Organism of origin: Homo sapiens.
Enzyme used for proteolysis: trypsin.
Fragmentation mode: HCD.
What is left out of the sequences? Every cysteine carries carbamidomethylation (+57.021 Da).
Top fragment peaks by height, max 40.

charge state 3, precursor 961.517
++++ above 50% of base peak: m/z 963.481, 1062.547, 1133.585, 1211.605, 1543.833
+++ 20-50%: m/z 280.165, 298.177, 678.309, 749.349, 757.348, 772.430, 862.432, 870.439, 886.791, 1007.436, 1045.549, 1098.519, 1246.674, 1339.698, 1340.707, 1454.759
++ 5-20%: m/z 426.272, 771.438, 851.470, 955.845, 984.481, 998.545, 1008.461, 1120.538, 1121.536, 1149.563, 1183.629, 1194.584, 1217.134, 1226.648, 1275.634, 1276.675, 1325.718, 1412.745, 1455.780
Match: LTFEEHINNIKPSIIAVTLACEELK
Match confidence: almost certain
Molecular formula: C129H212N32O40S; Calculated mass: 2881.5259 Da; Matched intensity: 71%; Cleavages seen: 13 of 24; Taxon: Homo sapiens; Measured neutral mass: 2881.529 Da; Stretches of unproven order: L1-H6, P12-I14, C21-K25
Annotated peaks: internal PSI-H2O = 280.17, internal PSI = 298.18, internal IKPS = 426.27, y5 = 678.31, y6 = 749.35, b6 = 757.35, y14++ = 772.43, y7 = 862.43, b7 = 870.44, precursor-NH3+++ = 955.85, y8 = 963.48, b8 = 984.48, y18-NH3++ = 998.55, y9 = 1062.55, b9 = 1098.52, y10 = 1133.59, b10-NH3 = 1194.58, b10 = 1211.61, y11 = 1246.67, b11 = 1339.70, b11 M+1 = 1340.71, y14 = 1543.83